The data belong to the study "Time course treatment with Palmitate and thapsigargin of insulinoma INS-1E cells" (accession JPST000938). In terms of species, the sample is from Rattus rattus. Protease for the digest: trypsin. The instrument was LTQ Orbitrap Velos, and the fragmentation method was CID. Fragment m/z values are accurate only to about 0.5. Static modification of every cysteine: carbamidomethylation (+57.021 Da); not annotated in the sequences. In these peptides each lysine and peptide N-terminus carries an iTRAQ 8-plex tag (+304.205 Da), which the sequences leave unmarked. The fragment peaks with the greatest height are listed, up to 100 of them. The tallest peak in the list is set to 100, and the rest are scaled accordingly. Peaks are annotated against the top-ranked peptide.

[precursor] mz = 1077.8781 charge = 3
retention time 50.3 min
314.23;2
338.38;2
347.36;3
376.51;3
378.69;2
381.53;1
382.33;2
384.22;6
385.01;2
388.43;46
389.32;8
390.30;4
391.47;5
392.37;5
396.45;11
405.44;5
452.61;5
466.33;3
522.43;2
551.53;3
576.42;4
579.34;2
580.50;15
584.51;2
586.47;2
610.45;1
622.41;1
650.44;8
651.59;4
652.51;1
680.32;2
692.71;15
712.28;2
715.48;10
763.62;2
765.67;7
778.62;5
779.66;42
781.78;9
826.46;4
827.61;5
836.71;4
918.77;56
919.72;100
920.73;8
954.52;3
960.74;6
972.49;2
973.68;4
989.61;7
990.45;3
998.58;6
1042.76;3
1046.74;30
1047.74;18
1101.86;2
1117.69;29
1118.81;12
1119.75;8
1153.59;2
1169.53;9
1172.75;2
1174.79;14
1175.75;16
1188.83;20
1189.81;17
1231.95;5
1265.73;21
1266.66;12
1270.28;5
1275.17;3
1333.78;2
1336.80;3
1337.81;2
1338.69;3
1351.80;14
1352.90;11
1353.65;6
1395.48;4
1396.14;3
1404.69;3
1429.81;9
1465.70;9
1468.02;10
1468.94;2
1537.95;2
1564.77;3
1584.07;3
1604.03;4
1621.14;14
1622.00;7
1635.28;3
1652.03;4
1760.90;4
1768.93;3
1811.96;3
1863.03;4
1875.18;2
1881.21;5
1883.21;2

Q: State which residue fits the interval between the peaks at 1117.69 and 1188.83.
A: Gap: 71.14 | Match: alanine (A) | Residue mass: 71.04

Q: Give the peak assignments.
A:
m/z 338.38: y2+
m/z 466.33: y3+
m/z 579.34: y4+
m/z 692.71: y5+
m/z 918.77: y7+
m/z 1117.69: y9+
m/z 1188.83: y10+
m/z 1351.80: y11+
m/z 452.61: b1+
m/z 551.53: b2+
m/z 650.44: b3+
m/z 779.66: b4+
m/z 1174.79: b8+
m/z 1621.14: b12+
m/z 1881.21: b14+
m/z 1333.78: y11-H2O+
m/z 1046.74: y8+ or b7+
m/z 651.59: b3+ isotope
m/z 1118.81: y9+ isotope
m/z 1189.81: y10+ isotope
m/z 1352.90: y11+ isotope
m/z 1622.00: b12+ isotope

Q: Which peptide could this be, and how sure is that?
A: {"M[+15.9949]VVEPGLQDDSEFLYAAQPELLQYR": "98%"}

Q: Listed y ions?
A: y2, y3, y4, y5, y7, y9, y10 and y11.

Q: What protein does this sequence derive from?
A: NBAS subunit of NRZ tethering complex (Nbas, F1M0U5, Rattus norvegicus), residues 843 to 867; number of other genes with the same peptide: 1.

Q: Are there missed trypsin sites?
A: Zero.

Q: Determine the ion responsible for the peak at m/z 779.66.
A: The ion b4+ gives the peak at m/z 779.66; it corresponds to the first 4 residues (MVVE), charge 1+.